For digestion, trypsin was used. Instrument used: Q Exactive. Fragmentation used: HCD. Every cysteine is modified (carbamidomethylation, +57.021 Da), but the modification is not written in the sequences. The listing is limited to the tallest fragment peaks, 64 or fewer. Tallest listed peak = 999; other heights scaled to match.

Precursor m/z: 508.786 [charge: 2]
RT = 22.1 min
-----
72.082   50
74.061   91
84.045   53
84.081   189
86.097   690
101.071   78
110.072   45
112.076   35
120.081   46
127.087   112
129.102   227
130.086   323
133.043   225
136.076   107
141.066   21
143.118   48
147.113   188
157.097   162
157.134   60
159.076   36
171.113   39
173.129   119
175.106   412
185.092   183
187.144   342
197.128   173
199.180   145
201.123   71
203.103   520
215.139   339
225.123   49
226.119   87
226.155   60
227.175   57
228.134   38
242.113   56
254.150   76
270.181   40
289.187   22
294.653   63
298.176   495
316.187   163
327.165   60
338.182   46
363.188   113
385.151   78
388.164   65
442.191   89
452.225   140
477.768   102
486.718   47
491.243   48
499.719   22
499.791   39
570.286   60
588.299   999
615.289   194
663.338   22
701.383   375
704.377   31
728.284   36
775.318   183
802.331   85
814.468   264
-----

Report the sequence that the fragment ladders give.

For the precursor at m/z 508.786 in charge state 2+, the neutral mass is 1015.557 Da.

y-ion ladder, read starting at the C-terminus, from H2O plus a proton (19.018):
y1 147.113: +128.095 = K
y3 363.188: +216.075 = a gap consistent with D + T, or E + S
y4 491.243: +128.055 = Q
y5 588.299: +97.056 = P
y6 701.383: +113.084 = L/I
y7 814.468: +113.085 = L/I
From: last y ion; to: whole peptide (MH+); difference: 202.10 = a gap consistent with A + M, or T + T

Reading the b ions from the N-terminus, with a proton (1.007) as the start:
b2 203.103: +202.096 = a gap consistent with A + M, or T + T
b3 316.187: +113.084 = L/I

The steps fix [202.096]LLPQ[216.075]K, where a mass stands for residues that they leave open. I and L are not distinguished.

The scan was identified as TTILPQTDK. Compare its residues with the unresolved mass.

202.096 = TT (calculated 202.095)
216.075 = TD (calculated 216.075)
The whole peptide comes to 1015.555 Da, against 1015.557 measured.

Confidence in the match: high, 99%
Assignments: y5 = 588.30; L/I immonium = 86.10; b2 = 203.10; b3-H2O = 298.18; a2 = 175.11; y6 = 701.38; internal TI-CO = 187.14; internal TI = 215.14; y1-NH3 = 130.09; y7 = 814.47; y1-H2O = 129.10; K-NH3 immonium = 84.08; y1 = 147.11; b2-H2O = 185.09; internal TI-H2O = 197.13; b3 = 316.19; internal IL-CO = 199.18; y3 = 363.19; a1 = 74.06; internal PQTD = 442.19; internal PQ = 226.12; Q immonium = 101.07; y5²⁺ = 294.65; internal PQT = 327.17; y5-H2O = 570.29; internal IL = 227.18; Q-NH3 immonium = 84.05; y4 = 491.24